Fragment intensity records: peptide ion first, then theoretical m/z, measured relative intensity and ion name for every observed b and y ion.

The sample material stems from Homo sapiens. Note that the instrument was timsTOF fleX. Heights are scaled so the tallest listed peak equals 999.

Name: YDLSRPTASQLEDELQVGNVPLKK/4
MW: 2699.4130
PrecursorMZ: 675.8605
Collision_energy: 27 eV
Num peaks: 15
388.2918 543 y3+
392.1816 562 b3+
491.8058 786 y9++
548.3478 495 y10++
560.2751 262 b10++
635.3148 97 b5+
734.9039 786 y13++
755.4774 475 y7+
791.4460 669 y14++
803.3732 999 b14++
854.5458 427 y8+
855.4753 960 y15++
859.9152 446 b15++
904.4523 553 b8+
982.6044 116 y9+

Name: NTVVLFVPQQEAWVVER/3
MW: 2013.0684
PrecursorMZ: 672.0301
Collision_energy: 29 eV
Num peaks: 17
315.1663 430 b3+
403.2299 279 y3+
414.2347 627 b4+
502.2984 616 y4+
508.7616 929 y8++
527.3188 418 b5+
621.3173 999 y10++
670.8515 709 y11++
674.3872 639 b6+
688.3777 929 y5+
759.4148 860 y6+
773.4556 441 b7+
850.4620 860 y14++
888.4574 639 y7+
998.5670 105 b9+
1016.5160 767 y8+
1241.6273 232 y10+

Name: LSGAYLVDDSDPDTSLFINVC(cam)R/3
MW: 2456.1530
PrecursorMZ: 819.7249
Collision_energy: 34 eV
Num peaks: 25
335.1496 852 y2+
434.2180 999 y3+
461.2524 754 y7++
492.2453 656 b5+
548.2609 490 y4+
555.2922 920 y9++
605.3293 666 b6+
661.3321 617 y11++
661.3450 833 y5+
704.3978 304 b7+
718.8456 803 y12++
808.4134 842 y6+
819.4247 284 b8+
819.8751 539 y14++
921.4975 480 y7+
926.9227 754 y16++
983.4648 304 y17++
1008.5295 431 y8+
1021.4836 372 b10+
1100.5150 441 y19++
1109.5771 206 y9+
1136.5106 480 b11+
1172.5417 705 y21++
1321.6569 353 y11+
1449.6379 196 b14+

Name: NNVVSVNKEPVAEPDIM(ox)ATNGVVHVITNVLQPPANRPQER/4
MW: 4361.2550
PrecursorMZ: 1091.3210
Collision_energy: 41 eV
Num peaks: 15
532.7834 790 y9++
541.2855 611 b10++
702.8890 939 y12++
962.4777 134 b18++
984.5109 716 b9+
985.0400 790 y17++
1064.5596 597 y9+
1084.1084 388 y19++
1180.6321 268 b11+
1220.1644 865 y22++
1315.6658 999 b25++
1329.2007 701 y24++
1380.7118 388 b13+
1491.7826 969 y27++
1592.7915 134 b15+

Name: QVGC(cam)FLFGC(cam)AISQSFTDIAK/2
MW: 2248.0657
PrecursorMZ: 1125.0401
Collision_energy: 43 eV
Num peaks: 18
331.2340 289 y3+
445.1864 556 b4+
446.2609 999 y4+
592.2548 169 b5+
694.3770 387 y6+
705.3389 570 b6+
781.4091 359 y7+
852.4073 246 b7+
909.4287 197 b8+
996.4996 373 y9+
1069.4594 183 b9+
1109.5837 373 y10+
1140.4965 324 b10+
1180.6208 84 y11+
1253.5806 422 b11+
1340.6515 310 y12+
1397.6730 317 y13+
1544.7413 373 y14+

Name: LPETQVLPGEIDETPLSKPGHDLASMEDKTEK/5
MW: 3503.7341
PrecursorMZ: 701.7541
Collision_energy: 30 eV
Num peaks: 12
569.2930 86 b5+
668.3614 894 b6+
702.3272 999 y12++
779.3643 495 y14++
781.4454 628 b7+
880.4081 466 y7+
886.9278 828 y16++
991.9962 619 y18++
1038.4772 86 y9+
1042.5200 342 y19++
1064.5623 457 b10+
1164.5548 200 y21++

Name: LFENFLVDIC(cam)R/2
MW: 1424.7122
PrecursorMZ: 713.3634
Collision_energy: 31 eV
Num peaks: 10
335.1496 306 y2+
504.2453 414 b4+
563.2606 297 y4+
651.3137 423 b5+
662.3290 999 y5+
764.3978 576 b6+
775.4131 99 y6+
922.4815 432 y7+
1036.5244 576 y8+
1165.5670 594 y9+

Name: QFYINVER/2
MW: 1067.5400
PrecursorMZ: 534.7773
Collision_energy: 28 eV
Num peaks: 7
304.1616 397 y2+
403.2299 424 y3+
439.1976 205 b3+
517.2729 999 y4+
630.3569 753 y5+
793.4203 657 y6+
940.4887 308 y7+

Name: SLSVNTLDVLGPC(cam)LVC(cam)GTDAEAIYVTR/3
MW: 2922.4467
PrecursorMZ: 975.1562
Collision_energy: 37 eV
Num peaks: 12
538.2984 775 y4+
715.3985 694 b7+
722.4196 976 y6+
830.4254 282 b8+
851.4622 869 y7+
912.9346 564 y16++
929.4938 294 b9+
941.4453 999 y17++
997.9874 717 y18++
1037.5262 846 y9+
1105.0350 717 y20++
1269.1223 258 y23++

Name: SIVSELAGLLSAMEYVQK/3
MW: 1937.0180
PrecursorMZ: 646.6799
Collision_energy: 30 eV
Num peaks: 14
478.2313 986 y8++
516.2664 539 b5+
537.3031 999 y4+
629.3505 329 b6+
666.3457 657 y5+
700.3876 907 b7+
757.4091 644 b8+
797.3862 670 y6+
868.4233 631 y7+
870.4931 289 b9+
955.4553 447 y8+
1068.5394 145 y9+
1238.6449 263 y11+
1309.6820 657 y12+

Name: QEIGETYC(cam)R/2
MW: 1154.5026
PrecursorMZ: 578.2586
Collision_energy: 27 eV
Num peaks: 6
335.1496 821 y2+
498.2129 999 y3+
599.2606 810 y4+
728.3032 466 y5+
785.3246 433 y6+
1027.4513 588 y8+

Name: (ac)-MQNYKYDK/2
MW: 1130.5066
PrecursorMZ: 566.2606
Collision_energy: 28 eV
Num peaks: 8
425.2031 593 y3+
553.2980 152 y4+
579.2231 728 b4+
716.3614 745 y5+
830.4043 999 y6+
870.3815 643 b6+
958.4629 847 y7+
985.4084 796 b7+